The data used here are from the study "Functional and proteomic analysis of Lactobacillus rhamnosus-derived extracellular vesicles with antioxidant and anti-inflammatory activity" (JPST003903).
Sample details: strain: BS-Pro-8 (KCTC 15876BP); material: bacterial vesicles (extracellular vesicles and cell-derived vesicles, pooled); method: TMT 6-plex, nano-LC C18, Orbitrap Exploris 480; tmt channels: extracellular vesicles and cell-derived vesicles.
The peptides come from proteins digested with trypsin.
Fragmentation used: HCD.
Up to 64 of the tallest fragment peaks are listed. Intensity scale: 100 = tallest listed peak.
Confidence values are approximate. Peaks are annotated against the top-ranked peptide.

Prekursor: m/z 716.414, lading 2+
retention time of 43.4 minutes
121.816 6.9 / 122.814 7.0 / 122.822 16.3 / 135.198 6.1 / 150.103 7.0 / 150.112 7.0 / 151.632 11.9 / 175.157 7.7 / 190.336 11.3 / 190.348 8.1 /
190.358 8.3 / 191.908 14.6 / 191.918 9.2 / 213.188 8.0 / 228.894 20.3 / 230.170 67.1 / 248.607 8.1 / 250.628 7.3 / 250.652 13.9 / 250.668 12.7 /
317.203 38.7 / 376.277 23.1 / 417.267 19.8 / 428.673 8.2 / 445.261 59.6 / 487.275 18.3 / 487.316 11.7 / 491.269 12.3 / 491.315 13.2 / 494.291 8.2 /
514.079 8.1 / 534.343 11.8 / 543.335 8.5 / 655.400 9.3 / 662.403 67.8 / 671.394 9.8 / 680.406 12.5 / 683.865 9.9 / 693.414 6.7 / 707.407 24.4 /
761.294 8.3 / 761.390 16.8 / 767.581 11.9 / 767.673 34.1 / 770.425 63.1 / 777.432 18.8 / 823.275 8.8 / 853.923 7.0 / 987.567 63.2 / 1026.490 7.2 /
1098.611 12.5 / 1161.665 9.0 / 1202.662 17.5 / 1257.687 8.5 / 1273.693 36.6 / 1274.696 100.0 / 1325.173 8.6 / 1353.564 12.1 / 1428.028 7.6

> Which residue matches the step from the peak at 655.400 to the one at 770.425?
The gap amounts to 115.025; the matching residue is aspartate (D) at residue mass 115.027.

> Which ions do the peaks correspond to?
376.277: y1 +K(tmt)
534.343: y3 +GT
662.403: y4 +Q
777.432: y5 +D
987.567: y7 +PL
494.291: y7^2
317.203: b1 +(tmt)-S
445.261: b2 +Q
655.400: b4 +PL
770.425: b5 +D
417.267: a2
707.407: precursor-18^2
230.170: intact tag

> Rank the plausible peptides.
(tmt)-SQPLDQGTK(tmt)
Reliability: secure
Alternative assignments: nothing close

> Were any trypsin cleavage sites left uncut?
It has none.

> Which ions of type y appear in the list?
y1, y3, y4, y5 and y7.